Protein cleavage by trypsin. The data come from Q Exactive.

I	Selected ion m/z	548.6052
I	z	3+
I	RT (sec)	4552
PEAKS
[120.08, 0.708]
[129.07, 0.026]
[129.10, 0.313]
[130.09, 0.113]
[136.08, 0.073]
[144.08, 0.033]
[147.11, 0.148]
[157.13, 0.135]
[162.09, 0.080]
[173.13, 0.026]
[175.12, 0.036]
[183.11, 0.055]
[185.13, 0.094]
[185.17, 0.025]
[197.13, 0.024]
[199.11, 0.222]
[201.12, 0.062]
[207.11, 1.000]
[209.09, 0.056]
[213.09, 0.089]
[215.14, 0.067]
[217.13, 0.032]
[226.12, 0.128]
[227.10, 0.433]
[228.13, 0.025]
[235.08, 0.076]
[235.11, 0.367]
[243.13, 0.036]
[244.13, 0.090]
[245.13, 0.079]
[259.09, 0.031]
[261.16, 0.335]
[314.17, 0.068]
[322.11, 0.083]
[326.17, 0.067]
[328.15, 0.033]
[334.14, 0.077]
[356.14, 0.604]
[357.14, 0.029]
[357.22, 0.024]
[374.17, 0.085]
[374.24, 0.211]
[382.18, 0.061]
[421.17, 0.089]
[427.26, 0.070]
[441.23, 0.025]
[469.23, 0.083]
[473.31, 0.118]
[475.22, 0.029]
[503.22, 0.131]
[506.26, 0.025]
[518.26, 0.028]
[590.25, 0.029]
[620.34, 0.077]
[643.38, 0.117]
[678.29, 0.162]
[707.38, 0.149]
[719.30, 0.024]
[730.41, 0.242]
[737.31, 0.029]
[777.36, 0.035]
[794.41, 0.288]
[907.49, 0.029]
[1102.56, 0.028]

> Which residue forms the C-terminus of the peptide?
K, lysine.

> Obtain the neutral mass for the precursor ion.
Applying (m/z − 1.00728) × 3 yields 1642.794 Da.

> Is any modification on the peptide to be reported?
Yes, namely oxidation on M10.

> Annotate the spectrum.
120.08 imm(F), 129.10 y1-H2O, 130.09 y1-NH3, 147.11 y1, 173.13 internal IS-CO, 183.11 internal IS-H2O, 199.11 internal PE-CO, 201.12 internal IS, 207.11 a2, 209.09 internal PE-H2O, 215.14 internal EI-CO, 217.13 internal FP-CO, 227.10 internal PE, 228.13 internal LN, 235.08 internal SM(ox), 235.11 b2, 243.13 internal EI, 244.13 y2-NH3, 245.13 internal FP, 259.09 internal EE, 261.16 y2, 322.11 internal SSM(ox), 334.14 internal SM(ox)V, 356.14 internal PEE, 374.17 internal FPE, 374.24 y3, 382.18 b3, 421.17 internal SSM(ox)V, 469.23 internal PEEI, 473.31 y4, 503.22 internal FPEE, 620.34 y5, 643.38 y6-CH4SO, 707.38 y6, 719.30 b6-H2O, 730.41 y7-CH4SO, 737.31 b6, 794.41 y7, 907.49 y8

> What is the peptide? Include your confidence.
SFFPEEISSM(ox)VLNK
Estimated confidence: 99%
Close rivals: none in contention